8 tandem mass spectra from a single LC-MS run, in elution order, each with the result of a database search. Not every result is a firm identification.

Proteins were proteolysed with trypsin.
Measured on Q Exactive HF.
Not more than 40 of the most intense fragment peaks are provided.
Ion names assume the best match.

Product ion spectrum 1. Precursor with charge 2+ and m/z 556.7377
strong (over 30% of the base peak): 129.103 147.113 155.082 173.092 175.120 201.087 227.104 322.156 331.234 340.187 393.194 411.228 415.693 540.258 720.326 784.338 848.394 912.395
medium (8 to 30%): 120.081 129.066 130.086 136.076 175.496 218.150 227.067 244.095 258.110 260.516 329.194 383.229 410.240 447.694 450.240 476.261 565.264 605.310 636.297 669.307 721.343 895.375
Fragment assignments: a2 (173.09), y7-CH4SO (848.39), b2 (201.09), y3 (393.19), y6 (784.34), y1 (175.12), y4 (540.26), y7 (912.40), y2 (322.16), y7-H2O^2 (447.69), y5-CH4SO (605.31), y3-CH4SO (329.19), Imm-F (120.08), y4-CH4SO (476.26), y5 (669.31), y7-NH3 (895.38)
Proposed peptide: AEQDEFAM[Oxidation]R, 99%

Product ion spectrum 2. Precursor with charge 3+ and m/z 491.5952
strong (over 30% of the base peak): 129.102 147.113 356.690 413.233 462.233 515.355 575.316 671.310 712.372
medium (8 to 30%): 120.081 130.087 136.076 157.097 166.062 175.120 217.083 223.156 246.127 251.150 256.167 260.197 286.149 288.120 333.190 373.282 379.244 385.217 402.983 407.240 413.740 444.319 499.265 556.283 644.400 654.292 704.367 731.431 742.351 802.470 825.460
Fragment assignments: y1-H2O (129.10), b6 (671.31), y1 (147.11), y5 (515.36), y7 (731.43), b3 (385.22), y2 (260.20), y6 (644.40), b7 (742.35), y1-NH3 (130.09), y4 (444.32), b6-NH3 (654.29), b5 (556.28), b4 (499.27), int ASE (288.12), int AAL (256.17), y3 (373.28), b2 (286.15), y8 (802.47)
Proposed peptide: REVNGDASEAALLK, 99%

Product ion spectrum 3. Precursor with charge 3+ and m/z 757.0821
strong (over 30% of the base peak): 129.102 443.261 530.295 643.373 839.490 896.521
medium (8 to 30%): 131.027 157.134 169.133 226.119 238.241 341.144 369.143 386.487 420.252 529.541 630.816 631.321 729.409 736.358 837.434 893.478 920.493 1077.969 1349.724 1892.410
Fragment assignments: y1-H2O (129.10), y4 (443.26), y9 (896.52), y5 (530.30), y8 (839.49), y6 (643.37), a2 (157.13), int PGAD (341.14), b9 (920.49), int PQ (226.12), b13^2+i (631.32), b13^2 (630.82), y14 (1349.72), y8^2 (420.25)
Proposed peptide: ALKVNAGHEPGADLGPVISPQAK, 90%

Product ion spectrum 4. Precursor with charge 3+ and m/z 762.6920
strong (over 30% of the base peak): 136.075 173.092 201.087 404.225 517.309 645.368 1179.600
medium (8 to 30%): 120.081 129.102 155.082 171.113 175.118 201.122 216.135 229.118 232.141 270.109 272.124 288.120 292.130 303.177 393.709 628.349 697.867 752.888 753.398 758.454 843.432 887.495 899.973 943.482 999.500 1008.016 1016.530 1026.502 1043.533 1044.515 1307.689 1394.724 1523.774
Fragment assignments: Imm-Y (136.08), a2 (201.12), y1 (175.12), b2 (229.12), y6^2 (393.71)
Proposed peptide: EVVAGSHELGQDYDHVMMLR, 60%

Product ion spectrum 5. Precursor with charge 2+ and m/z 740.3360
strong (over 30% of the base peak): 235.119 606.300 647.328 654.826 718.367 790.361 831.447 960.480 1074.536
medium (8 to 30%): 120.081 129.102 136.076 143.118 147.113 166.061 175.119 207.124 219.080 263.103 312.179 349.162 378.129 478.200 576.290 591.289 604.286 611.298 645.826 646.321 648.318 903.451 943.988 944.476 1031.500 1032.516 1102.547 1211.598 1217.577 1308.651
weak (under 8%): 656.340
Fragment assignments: y7 (960.48), y5 (790.36), b3 (378.13), Imm-F (120.08), y8 (1031.50), y1 (175.12), Imm-Y (136.08), y9 (1102.55), b2 (263.10), y6 (903.45), y2 (312.18), y4 (604.29), y10 (1217.58)
Proposed peptide: DFDAAGIWYEHR, 99%

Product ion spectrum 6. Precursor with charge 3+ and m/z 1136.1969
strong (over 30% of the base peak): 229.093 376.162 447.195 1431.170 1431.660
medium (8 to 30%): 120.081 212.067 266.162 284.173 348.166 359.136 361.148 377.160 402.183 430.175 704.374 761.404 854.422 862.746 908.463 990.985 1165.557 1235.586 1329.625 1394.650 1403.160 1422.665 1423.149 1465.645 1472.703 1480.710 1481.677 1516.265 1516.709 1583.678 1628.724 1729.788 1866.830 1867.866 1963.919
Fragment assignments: b2 (229.09), b3 (376.16), y26^2+i (1431.66), b4 (447.20), y26^2 (1431.17), y11 (1165.56), Imm-F (120.08), b4-NH3 (430.18), y2 (284.17), b3-NH3 (359.14), y13 (1394.65), y8 (908.46), y26-NH3^2 (1422.67), y7 (761.40), y27^2 (1480.71), y16 (1729.79), b2-NH3 (212.07), y15 (1628.72), y17 (1866.83), y14 (1465.65), a3 (348.17), y2-H2O (266.16), y6 (704.37)
Proposed peptide: NNFAVGFTSNDFILHTYANDGAEFGGSLYHK, 90%

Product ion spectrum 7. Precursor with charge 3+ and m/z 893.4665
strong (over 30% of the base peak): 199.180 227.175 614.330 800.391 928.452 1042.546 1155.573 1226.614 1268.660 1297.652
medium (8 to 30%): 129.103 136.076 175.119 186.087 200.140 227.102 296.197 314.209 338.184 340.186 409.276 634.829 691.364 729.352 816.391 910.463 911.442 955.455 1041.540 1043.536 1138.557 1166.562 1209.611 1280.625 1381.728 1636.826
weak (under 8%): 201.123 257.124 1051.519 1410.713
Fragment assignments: y7 (928.45), b9 (1042.55), y9 (1155.57), y6 (800.39), b11 (1268.66), a2 (199.18), y10 (1226.61), y4 (614.33), b2 (227.18), y11 (1297.65), y8 (1041.54), int EP (227.10), y5 (729.35), y1 (175.12), Imm-Y (136.08), b3 (314.21), b11^2 (634.83), y11-NH3 (1280.63), int PEI (340.19), y7-NH3 (911.44), y10-NH3 (1209.61), int AN (186.09), b3-H2O (296.20), y14 (1636.83), b12 (1381.73), y9-NH3 (1138.56), b12^2 (691.36), y2 (338.18), b4-H2O (409.28), y12 (1410.71), int LS (201.12), int AAN (257.12)
Proposed peptide: LLSIGDKWEPEIAANIQADYLYR, 99%

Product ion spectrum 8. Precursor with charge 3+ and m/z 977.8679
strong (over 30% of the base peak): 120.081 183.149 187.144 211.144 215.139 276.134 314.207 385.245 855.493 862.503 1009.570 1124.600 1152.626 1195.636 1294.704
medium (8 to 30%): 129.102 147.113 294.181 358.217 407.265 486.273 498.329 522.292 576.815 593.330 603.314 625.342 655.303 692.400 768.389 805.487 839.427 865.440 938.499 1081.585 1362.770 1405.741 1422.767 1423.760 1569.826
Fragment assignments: y11 (1195.64), b11 (1152.63), a2 (187.14), b2 (215.14), y10 (1124.60), y8 (862.50), Imm-F (120.08), y12 (1294.70), int FQ (276.13), y9 (1009.57), b4 (385.25), b8 (855.49), int PI-CO (183.15), int PI (211.14), b3 (314.21), y5 (593.33), int PIFQ (486.27), y6 (692.40), y4 (522.29), y2 (294.18), b12^2 (625.34), b13 (1362.77), y13+i (1423.76), y1 (147.11), b10 (1081.59), y13 (1422.77), y14 (1569.83), y3 (407.27), y13-NH3 (1405.74), y1-H2O (129.10), b11^2 (576.82), y7 (805.49), b5 (498.33)
Proposed peptide: TIVAINKDPEAPIFQVADFGLVADLFK, 99%